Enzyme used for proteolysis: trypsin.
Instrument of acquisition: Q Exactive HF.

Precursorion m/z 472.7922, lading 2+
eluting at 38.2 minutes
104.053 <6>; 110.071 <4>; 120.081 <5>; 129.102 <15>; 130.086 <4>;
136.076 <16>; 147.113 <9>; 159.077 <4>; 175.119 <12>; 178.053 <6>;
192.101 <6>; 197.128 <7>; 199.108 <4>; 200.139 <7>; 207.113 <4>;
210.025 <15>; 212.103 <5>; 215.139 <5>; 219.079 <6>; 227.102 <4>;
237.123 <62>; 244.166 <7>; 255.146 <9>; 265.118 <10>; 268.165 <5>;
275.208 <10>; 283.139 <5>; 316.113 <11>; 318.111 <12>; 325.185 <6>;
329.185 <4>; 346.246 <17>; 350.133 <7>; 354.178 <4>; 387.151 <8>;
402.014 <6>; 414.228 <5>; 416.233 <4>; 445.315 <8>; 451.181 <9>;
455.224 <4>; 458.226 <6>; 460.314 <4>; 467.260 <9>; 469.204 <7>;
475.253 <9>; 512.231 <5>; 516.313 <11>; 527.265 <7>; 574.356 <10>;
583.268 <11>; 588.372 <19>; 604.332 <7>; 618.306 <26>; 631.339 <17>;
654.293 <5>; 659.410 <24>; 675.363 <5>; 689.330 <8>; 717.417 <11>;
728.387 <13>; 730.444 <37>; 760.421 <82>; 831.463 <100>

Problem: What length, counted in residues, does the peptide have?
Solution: 10 amino acid residues.

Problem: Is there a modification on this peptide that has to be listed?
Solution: No.

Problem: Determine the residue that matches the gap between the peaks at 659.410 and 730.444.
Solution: The residue matching the gap of 71.034 is alanine (A), residue mass 71.037.

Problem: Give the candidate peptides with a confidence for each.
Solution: LTAAGATIVK (0.99)

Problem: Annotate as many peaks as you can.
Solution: y1-H2O (129.102), y1-NH3 (130.086), y1 (147.113), b2-H2O (197.128), b2 (215.139), b3-H2O (268.165), y4 (460.314), b6-H2O (467.260), y6 (588.372), y7 (659.410), y8 (730.444)
Likely co-fragmented peptide: TYADMAGEEVAKK (3+), giving b2 (265.118), y2 (275.208), y3 (346.246), y4 (445.315), b4 (451.181), y5 (574.356), y7 (760.421)